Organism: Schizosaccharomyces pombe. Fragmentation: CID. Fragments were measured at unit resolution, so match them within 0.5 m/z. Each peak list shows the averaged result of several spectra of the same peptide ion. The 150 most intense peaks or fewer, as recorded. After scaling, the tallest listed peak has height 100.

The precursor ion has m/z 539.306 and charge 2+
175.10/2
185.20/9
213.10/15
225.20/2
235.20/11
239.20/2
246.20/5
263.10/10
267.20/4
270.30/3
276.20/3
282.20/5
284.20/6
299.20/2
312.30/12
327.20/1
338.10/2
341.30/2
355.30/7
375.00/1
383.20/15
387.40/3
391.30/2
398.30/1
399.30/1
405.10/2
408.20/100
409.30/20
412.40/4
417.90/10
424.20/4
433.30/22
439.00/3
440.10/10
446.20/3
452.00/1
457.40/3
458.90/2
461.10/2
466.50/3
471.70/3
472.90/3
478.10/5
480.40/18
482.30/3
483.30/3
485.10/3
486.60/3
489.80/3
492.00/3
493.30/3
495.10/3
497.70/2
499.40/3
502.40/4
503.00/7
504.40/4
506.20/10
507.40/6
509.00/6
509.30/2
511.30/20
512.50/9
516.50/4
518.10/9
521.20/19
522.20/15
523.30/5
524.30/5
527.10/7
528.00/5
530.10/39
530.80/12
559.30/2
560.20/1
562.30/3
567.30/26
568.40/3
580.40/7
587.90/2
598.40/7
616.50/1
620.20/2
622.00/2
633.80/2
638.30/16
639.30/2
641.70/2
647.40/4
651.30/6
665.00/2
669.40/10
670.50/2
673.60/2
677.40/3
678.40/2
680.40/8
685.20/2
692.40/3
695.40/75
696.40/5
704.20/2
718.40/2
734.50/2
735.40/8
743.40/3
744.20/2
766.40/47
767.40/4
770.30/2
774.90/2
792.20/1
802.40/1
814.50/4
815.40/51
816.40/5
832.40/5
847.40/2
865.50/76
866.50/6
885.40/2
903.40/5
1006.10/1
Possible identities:
- VIVAGASAYAR (almost certain)
Modified residues: none
Calculated mass: 1076.5978 Da
Explained intensity: 47%
Bond coverage: 9 of 10
From protein: Serine hydroxymethyltransferase, mitochondrial (shm2, Q10104)
Protein positions: 205-215
Taxon: Schizosaccharomyces pombe
Fragment annotation:
mz,ion
175.10,y(1)
185.20,a(2)
213.10,b(2)
246.20,y(2)
312.30,b(3)
355.30,a(4)
383.20,b(4)
433.30,y(9)^2
480.40,y(4)
493.30,b(6)-H2O
511.30,b(6)
530.10,precursor-H2O^2
567.30,y(5)
568.40,y(5) M+1
580.40,b(7)-H2O
598.40,b(7)
638.30,y(6)
639.30,y(6) M+1
651.30,b(8)-H2O
669.40,b(8)
670.50,b(8) M+1
677.40,y(7)-H2O
695.40,y(7)
696.40,y(7) M+1
766.40,y(8)
767.40,y(8) M+1
814.50,b(9)-H2O
832.40,b(9)
865.50,y(9)
866.50,y(9) M+1
885.40,b(10)-H2O